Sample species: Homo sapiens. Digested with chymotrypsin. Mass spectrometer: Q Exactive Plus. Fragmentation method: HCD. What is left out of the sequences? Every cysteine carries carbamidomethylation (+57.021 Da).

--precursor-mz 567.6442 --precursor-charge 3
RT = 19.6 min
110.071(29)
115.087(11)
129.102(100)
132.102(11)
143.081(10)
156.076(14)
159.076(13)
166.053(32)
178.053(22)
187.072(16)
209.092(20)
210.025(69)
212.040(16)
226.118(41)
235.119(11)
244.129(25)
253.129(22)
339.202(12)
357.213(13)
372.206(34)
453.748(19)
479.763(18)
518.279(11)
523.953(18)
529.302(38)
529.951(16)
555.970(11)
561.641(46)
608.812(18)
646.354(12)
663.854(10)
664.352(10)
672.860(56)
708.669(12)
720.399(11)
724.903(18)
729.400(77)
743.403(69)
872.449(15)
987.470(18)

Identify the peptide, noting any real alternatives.
N[Deamidated]KLKTKDEPQRETL
Confidence: 0.99

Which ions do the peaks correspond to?
132.10 y1, 646.35 y5, 743.40 y6, 372.21 y6++, 872.45 y7, 987.47 y8, 608.81 y10++, 672.86 y11++, 729.40 y12++, 529.30 y13+++, 244.13 b2, 357.21 b3, 479.76 b8++, 663.85 y11-H2O++, 664.35 y11-NH3++, 720.40 y12-H2O++, 226.12 b2-H2O, 339.20 b3-H2O, 561.64 prec-H2O+++